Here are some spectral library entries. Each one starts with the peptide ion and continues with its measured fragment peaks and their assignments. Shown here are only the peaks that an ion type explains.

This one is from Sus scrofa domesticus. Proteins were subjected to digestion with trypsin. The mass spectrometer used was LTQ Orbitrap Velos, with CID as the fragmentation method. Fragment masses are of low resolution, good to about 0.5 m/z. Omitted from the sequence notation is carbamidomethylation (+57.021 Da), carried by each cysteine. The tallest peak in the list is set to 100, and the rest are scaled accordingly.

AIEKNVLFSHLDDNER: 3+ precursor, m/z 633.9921
418.5 <23> <b(11)+++ or y(3)+>
425.3 <32> <b(4)-NH3+>
533.2 <54> <y(4)+>
648.2 <75> <y(5)+>
730.2 <50> <y(12)++>
761.6 <100> <y(6)+>
858.5 <23> <y(14)++>
Conf.: high, 99%

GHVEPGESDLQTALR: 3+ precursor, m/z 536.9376
175.2 <12> <y(1)+>
288.3 <21> <y(2)+>
353.9 <13> <b(7)++>
359.2 <29> <y(3)+>
397.2 <22> <b(8)++>
423.3 <41> <b(4)+>
454.8 <22> <b(9)++>
460.4 <58> <y(4)+>
511.1 <83> <b(10)++>
566.8 <16> <b(11)-NH3++ or b(11)-H2O++>
570.4 <48> <y(5)-H2O+>
575.3 <42> <b(11)++>
584.9 <19> <y(11)-H2O++>
588.4 <100> <y(5)+>
589.5 <11> <y(5)+ isotope>
625.9 <32> <b(12)++>
661.6 <17> <b(13)++>
683.5 <11> <y(6)-H2O+>
701.5 <14> <y(6)+>
706.5 <31> <b(7)+>
718.1 <37> <b(14)++>
908.4 <33> <b(9)+>
909.5 <16> <b(9)+ isotope>
Conf.: high, 99%

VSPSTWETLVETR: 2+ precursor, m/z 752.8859
276.3 <6> <y(2)+>
504.4 <6> <y(4)+>
617.4 <8> <y(5)+>
651.2 <14> <y(11)-H2O++>
660.0 <100> <y(11)++>
703.6 <7> <y(12)++>
718.6 <9> <y(6)+>
719.5 <3> <y(6)+ isotope>
847.5 <8> <y(7)+>
848.7 <5> <y(7)+ isotope>
983.6 <6> <b(9)-H2O+>
1033.7 <4> <y(8)+>
1082.7 <3> <b(10)-H2O+>
1100.6 <3> <b(10)+>
Conf.: high, 99%